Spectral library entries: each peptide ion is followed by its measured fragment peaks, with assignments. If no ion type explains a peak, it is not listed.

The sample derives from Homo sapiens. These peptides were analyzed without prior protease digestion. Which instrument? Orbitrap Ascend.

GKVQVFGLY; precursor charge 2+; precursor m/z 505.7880
- 120.081   0.44 imm(F)
- 136.076   0.82 imm(Y)
- 182.081   1.00 y1
- 186.124   0.13 b2
- 295.166   0.09 y2
- 304.165   0.06 internal-VFG
- 327.205   0.05 internal-VQV
- 352.187   0.08 y3
- 659.386   0.08 b6
- 716.410   0.23 b7
- 812.470   0.08 b8-NH3
- 829.492   0.40 b8
Posterior probability: 90%
Not ruled out: LREIFGLY - 5%

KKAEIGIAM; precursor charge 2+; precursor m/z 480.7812
- 150.058   0.57 y1
- 221.095   0.64 y2
- 257.198   0.05 b2
- 328.235   0.04 b3
- 370.737   0.08 b7(2+)
- 371.192   0.04 internal-AEIG
- 570.362   0.17 b5
- 610.361   0.04 b6-NH3
- 627.383   0.40 b6
- 712.472   0.35 a7
- 722.455   0.07 b7-H2O
- 723.442   0.07 b7-NH3
- 740.467   1.00 b7
- 783.510   0.21 a8
- 793.491   0.05 b8-H2O
- 794.478   0.04 b8-NH3
- 811.505   0.64 b8
- 832.458   0.05 y8
- 960.551   0.46 precursor
Posterior probability: 99%

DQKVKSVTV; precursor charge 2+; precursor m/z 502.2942
- 201.123   0.04 y2-H2O
- 219.134   0.23 y2
- 226.084   0.03 b2-H2O
- 227.066   0.04 b2-NH3
- 244.093   0.11 b2
- 380.750   0.04 y7(2+)
- 434.748   0.04 b8-H2O(2+)
- 471.256   0.03 b4
- 533.330   0.05 y5
- 632.399   0.08 y6
- 760.495   0.22 y7
- 768.428   0.02 b7-NH3
- 785.454   0.07 b7
- 870.540   0.20 y8-H2O
- 871.525   0.09 y8-NH3
- 886.501   0.07 b8
- 888.553   0.11 y8
- 1003.580   1.00 precursor
Posterior probability: 99%

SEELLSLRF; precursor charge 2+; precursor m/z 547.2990
- 120.081   0.18 imm(F)
- 189.087   0.45 a2
- 199.072   0.08 b2-H2O
- 217.082   0.54 b2
- 328.114   0.11 b3-H2O
- 346.125   0.38 b3
- 435.272   0.15 y3
- 441.197   0.13 b4-H2O
- 459.208   0.20 b4
- 522.304   0.71 y4
- 554.283   0.08 b5-H2O
- 572.294   0.11 b5
- 635.388   0.81 y5
- 748.472   0.69 y6
- 877.517   1.00 y7
Posterior probability: 99%

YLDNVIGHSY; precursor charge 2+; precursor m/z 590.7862
- 110.071   0.07 imm(H)
- 136.076   0.96 imm(Y)
- 182.081   0.12 y1
- 195.088   0.09 internal-GH
- 230.078   0.04 internal-DN
- 249.160   0.83 a2
- 269.113   0.05 y2
- 277.155   0.12 b2
- 282.120   0.03 internal-GHS
- 308.172   0.06 internal-IGH
- 329.145   0.07 internal-DNV
- 388.162   0.04 y3-H2O
- 392.183   0.09 b3
- 395.203   0.05 internal-IGHS
- 406.172   0.16 y3
- 442.231   0.04 internal-LDNV
- 445.183   0.07 y4-H2O
- 463.194   0.26 y4
- 478.231   0.03 a4
- 489.197   0.04 b4-NH3
- 506.224   0.04 b4
- 558.265   0.09 y5-H2O
- 576.278   0.33 y5
- 588.265   0.05 b5-NH3
- 605.294   0.09 b5
- 675.345   0.07 y6
- 789.389   0.19 y7
- 886.409   0.10 y8-H2O
- 904.417   1.00 y8
- 999.491   0.06 b9
- 1017.501   0.16 y9
Posterior probability: 99%